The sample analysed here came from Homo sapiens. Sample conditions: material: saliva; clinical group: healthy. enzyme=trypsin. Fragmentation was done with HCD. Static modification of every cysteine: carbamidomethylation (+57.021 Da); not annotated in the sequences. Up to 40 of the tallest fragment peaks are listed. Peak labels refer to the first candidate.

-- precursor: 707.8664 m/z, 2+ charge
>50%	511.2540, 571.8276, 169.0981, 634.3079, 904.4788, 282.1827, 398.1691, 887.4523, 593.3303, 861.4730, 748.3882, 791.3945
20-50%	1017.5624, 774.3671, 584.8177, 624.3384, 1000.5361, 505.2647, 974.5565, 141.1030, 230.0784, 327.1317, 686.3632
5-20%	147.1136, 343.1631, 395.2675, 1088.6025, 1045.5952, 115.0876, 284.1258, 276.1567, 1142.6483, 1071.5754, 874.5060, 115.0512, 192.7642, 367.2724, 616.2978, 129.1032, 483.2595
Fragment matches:
y1 +K: 147.1136
y2 +E: 276.1567
y4 +TQ: 505.2647
y5 +E: 634.3079
y6 +R[Deamidated]: 791.3945
y7 +I: 904.4788
y8 +L: 1017.5624
y9 +A: 1088.6025
y10++ +P: 593.3303
b2 +GG: 115.0512
b3 +D: 230.0784
b4 +P: 327.1317
b5 +A: 398.1691
b6 +L: 511.2540
b7 +I: 624.3384
y1-H2O: 129.1032
y5-H2O: 616.2978
y6-NH3: 774.3671
y7-NH3: 887.4523
y8-NH3: 1000.5361
y9-NH3: 1071.5754
y10-NH3++: 584.8177
a6: 483.2595
internal PA-CO: 141.1030
internal PA: 169.0981
internal PAL: 282.1827
internal DPA: 284.1258
internal PALI: 395.2675
Peptide: GGDPALIR[Deamidated]ETQEK
Estimated confidence: 99%
PTMs: citrullination on R8
Precursor error: +5.8 ppm
Share of listed intensity explained: 74%
Cleavages seen: 10 of 12
Order not fixed by the main ion series: T10-Q11